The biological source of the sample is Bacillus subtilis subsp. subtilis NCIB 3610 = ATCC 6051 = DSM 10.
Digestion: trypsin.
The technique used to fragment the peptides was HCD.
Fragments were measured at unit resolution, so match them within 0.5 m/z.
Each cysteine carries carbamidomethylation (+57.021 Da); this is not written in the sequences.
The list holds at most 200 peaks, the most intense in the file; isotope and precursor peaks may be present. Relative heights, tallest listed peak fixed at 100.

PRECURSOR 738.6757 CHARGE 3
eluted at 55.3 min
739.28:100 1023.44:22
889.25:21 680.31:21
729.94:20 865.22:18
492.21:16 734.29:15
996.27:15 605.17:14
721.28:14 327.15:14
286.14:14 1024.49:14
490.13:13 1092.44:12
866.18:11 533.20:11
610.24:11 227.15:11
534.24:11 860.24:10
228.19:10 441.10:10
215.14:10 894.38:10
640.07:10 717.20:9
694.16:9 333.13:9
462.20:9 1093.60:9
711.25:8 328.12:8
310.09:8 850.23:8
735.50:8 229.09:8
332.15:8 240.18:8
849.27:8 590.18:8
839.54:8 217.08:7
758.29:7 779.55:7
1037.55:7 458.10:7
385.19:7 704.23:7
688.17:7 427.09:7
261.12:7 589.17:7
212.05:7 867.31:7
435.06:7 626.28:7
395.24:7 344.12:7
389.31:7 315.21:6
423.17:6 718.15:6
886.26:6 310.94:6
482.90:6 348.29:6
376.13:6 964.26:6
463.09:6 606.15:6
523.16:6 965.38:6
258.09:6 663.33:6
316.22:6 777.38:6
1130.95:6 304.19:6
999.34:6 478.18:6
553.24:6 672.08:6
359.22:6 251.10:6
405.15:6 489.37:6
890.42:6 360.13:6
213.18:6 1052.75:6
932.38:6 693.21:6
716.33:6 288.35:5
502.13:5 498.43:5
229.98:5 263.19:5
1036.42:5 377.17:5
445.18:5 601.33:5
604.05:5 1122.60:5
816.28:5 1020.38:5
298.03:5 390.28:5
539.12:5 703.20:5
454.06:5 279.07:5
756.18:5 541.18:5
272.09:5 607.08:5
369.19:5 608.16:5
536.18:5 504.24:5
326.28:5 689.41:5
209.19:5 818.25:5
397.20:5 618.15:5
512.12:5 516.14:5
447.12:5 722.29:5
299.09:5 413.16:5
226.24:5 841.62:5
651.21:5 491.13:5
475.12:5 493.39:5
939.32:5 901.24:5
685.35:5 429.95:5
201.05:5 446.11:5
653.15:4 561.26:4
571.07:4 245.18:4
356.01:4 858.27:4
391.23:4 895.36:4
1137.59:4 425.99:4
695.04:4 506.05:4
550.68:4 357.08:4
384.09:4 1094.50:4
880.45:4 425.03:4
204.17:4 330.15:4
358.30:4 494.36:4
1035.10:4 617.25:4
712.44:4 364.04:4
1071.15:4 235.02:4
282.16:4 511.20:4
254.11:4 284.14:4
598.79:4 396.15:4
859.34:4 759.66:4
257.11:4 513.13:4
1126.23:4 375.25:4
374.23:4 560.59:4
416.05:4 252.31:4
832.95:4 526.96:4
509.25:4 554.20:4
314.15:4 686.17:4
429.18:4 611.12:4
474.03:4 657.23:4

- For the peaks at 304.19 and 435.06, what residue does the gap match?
  Observed difference: 130.87. Matching residue: methionine (M). Residue mass: 131.04.

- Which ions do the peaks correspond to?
  204.17 = y2 | 304.19 = b3 | 332.15 = y3 | 435.06 = b4 | 492.21 = y4 | 493.39 = y4 M+1 | 590.18 = b11++ | 605.17 = y5 | 606.15 = y5 M+1 | 717.20 = y6-NH3 or a7 | 734.29 = y6 | 860.24 = b8 | 865.22 = y7 | 866.18 = y7 M+1 | 964.26 = y8 | 1023.44 = b9 | 1024.49 = b9 M+1 | 1092.44 = y10 | 1093.60 = y10 M+1

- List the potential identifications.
  1. ATMMVPNDYVGAVMELCQGK - 99%